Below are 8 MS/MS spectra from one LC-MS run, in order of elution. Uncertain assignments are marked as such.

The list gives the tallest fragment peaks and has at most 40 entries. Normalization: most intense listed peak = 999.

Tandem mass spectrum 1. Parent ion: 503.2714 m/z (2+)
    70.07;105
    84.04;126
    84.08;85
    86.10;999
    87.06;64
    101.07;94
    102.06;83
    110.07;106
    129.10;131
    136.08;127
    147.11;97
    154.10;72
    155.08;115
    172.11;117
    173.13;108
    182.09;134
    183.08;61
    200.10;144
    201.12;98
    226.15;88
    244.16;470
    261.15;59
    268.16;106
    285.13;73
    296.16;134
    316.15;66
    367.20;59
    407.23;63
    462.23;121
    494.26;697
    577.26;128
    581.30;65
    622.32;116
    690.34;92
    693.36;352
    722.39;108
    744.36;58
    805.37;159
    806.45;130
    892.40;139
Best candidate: no peptide assigned
Neutral mass: 1004.528 Da

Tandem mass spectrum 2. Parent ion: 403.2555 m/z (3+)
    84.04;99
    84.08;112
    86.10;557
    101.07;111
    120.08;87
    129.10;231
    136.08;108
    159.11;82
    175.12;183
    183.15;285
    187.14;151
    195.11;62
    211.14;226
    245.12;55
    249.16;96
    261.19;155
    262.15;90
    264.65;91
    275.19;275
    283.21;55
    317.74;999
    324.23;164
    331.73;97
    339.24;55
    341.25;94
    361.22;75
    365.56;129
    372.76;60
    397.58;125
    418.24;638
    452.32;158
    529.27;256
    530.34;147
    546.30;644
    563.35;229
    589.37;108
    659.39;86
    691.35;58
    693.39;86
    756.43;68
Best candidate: unknown
Neutral mass: 1206.745 Da

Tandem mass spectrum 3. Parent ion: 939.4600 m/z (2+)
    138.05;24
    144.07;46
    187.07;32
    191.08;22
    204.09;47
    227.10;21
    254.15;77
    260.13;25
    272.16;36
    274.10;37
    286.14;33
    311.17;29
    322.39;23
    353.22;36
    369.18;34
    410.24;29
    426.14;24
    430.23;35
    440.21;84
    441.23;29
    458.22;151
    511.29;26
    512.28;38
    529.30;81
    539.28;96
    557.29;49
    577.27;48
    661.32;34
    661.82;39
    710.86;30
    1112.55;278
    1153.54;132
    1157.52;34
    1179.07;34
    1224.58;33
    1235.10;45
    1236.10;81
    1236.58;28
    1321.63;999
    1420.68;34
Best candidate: no peptide assigned
Neutral mass: 1876.905 Da

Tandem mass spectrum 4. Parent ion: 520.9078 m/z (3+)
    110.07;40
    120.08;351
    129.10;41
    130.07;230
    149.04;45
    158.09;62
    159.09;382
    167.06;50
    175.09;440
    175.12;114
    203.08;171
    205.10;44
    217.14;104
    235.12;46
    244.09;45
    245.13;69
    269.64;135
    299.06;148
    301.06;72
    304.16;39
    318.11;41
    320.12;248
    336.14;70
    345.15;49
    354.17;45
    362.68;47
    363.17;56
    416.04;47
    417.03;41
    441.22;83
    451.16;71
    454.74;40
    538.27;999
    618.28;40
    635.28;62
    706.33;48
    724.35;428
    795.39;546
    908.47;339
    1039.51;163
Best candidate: unidentified
Neutral mass: 1559.702 Da

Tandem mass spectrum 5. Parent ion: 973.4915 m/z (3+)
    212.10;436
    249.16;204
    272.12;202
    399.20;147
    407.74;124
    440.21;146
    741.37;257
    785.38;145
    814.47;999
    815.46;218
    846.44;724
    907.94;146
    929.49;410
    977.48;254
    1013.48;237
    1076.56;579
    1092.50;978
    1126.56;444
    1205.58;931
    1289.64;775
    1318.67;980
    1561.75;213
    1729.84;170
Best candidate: unknown
Neutral mass: 2917.453 Da
Some peaks fit a peptide that may have been co-isolated: GVDLDQLLDMPMEQLTK [z=2] - 272.12 -> b3 | 846.44 -> y7 | 977.48 -> y8 | 1092.50 -> y9 | 1561.75 -> y13

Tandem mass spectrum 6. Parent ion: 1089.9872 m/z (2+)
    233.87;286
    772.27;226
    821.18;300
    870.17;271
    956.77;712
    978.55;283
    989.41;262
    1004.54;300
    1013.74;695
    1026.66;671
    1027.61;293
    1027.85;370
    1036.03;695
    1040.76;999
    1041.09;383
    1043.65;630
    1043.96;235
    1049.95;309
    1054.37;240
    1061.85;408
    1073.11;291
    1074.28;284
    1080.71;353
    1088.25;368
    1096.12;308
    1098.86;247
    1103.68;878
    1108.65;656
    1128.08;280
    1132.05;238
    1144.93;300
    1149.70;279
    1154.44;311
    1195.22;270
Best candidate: unassigned
Neutral mass: 2177.960 Da

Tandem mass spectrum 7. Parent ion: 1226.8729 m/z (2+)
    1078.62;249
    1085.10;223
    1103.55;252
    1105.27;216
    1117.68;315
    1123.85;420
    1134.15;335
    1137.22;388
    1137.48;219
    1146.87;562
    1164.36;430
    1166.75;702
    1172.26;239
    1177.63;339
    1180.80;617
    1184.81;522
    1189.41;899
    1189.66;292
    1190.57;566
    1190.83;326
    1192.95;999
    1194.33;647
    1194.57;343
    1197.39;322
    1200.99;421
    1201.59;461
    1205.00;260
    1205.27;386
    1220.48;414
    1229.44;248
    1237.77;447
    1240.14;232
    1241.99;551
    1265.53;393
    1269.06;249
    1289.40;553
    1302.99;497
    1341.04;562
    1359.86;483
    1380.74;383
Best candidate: not identified
Neutral mass: 2451.731 Da

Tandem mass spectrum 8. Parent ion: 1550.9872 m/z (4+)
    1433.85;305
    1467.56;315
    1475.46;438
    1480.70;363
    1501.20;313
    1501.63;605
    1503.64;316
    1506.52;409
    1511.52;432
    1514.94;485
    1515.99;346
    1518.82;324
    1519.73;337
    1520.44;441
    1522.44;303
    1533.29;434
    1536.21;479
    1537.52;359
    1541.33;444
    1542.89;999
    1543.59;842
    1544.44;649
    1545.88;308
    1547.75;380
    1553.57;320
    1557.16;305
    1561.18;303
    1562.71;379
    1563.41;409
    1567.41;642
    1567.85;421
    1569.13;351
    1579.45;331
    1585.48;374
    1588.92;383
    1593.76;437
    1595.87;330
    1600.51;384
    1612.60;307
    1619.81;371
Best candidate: none found
Neutral mass: 6199.920 Da

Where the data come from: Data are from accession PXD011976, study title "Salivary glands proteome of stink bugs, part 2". The sample under study is from Nezara viridula. Conditions of this sample: material: salivary glands; sex and stage: mature female; extract: soluble protein extract, trypsin digest. Proteolysis: trypsin. The measurements were made on Q Exactive Plus.